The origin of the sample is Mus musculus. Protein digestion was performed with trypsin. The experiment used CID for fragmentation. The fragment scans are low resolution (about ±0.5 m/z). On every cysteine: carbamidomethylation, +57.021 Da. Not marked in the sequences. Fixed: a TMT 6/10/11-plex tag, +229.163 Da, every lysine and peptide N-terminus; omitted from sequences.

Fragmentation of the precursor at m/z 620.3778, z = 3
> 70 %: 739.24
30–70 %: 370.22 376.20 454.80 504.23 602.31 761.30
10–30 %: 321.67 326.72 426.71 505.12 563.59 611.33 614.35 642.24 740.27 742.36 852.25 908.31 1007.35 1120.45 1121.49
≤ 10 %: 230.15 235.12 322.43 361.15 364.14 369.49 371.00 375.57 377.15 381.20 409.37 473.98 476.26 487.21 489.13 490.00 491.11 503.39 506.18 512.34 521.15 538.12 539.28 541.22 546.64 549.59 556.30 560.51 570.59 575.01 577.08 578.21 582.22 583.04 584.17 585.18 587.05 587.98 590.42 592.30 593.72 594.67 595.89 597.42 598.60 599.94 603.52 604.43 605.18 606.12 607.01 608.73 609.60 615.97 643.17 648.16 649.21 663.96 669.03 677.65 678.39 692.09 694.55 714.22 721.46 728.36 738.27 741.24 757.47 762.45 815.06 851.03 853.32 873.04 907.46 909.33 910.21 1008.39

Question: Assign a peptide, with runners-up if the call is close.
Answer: FVTAIFVLPHEK
Est. probability: 99%

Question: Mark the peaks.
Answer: 321.67 [y(3)++] | 370.22 [y(4)++] | 376.20 [y(1)] | 381.20 [b(5)++] | 426.71 [y(5)++] | 454.80 [b(6)++] | 504.23 [b(7)++] | 577.08 [b(3)] | 614.35 [p-H2O+++] | 642.24 [y(3)] | 643.17 [y(3) M+1] | 648.16 [b(4)] | 649.21 [b(4) M+1] | 739.24 [y(4)] | 740.27 [y(4) M+1] | 742.36 [b(11)++ or y(11)++] | 761.30 [b(5)] | 762.45 [b(5) M+1] | 852.25 [y(5)] | 853.32 [y(5) M+1] | 908.31 [b(6)] | 909.33 [b(6) M+1] | 1007.35 [b(7)] | 1008.39 [b(7) M+1] | 1120.45 [b(8)] | 1121.49 [b(8) M+1]

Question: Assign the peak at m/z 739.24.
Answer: The m/z 739.24 peak is y(4), meaning the last 4 residues (PHEK), charge 1+.

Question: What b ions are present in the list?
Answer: b3, b4, b5, b6, b7 and b8.